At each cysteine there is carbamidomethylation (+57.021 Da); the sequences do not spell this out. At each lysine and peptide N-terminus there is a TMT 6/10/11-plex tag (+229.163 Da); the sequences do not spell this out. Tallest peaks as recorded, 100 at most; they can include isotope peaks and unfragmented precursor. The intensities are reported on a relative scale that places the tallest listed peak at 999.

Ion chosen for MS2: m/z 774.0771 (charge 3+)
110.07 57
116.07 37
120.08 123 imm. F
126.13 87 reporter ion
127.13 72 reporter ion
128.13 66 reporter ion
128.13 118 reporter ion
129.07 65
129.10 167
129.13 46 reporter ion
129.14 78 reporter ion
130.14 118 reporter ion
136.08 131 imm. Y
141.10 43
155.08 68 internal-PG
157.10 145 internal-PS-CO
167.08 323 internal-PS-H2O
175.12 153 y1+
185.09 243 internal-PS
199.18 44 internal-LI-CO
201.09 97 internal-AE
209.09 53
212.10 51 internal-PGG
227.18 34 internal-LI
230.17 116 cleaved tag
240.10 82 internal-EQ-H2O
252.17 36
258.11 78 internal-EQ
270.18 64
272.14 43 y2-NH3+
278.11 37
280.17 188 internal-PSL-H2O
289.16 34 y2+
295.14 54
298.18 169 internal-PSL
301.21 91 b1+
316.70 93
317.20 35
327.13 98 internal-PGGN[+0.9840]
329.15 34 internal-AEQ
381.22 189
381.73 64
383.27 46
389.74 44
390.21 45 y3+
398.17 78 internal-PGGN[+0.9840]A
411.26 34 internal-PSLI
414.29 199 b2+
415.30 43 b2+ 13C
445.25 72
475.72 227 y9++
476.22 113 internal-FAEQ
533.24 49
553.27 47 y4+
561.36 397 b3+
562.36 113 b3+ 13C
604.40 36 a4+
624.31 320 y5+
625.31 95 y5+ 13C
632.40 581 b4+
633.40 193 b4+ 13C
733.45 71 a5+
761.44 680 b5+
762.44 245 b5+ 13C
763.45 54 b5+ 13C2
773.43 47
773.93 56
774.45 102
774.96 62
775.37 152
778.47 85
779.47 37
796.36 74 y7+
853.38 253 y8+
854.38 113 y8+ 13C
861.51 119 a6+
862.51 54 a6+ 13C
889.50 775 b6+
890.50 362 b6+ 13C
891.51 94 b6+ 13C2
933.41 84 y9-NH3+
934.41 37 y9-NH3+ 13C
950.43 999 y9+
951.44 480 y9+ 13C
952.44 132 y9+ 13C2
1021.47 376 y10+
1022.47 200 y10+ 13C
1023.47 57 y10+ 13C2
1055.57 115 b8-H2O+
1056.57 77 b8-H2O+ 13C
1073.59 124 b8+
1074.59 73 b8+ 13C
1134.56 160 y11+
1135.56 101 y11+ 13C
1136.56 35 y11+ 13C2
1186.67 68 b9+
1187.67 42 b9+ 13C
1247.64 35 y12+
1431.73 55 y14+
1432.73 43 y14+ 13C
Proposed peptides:
- ALFAEQPSLIAPGGN[+0.9840]AYTNR | 99%
Modified residues: deamidation on N15 | Precursor error: +1.4 ppm | Explained intensity: 87% | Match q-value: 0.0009 | Source protein: C-phycocyanin beta subunit (cpcB1, P06539) | Species: Synechococcus elongatus | Observed mass: 2319.209 Da | Stretches of unproven order: P7-S8, G14-N15

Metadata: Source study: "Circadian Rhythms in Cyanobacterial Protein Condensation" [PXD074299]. Taxon: Synechococcus elongatus PCC 7942 = FACHB-805. Sample details: strain: PCC 7942; time: dawn; extract: insoluble pellet fraction. Cleavage enzyme: trypsin. The peptide ions were fragmented by HCD; the mass spectrometer was Orbitrap Fusion Lumos.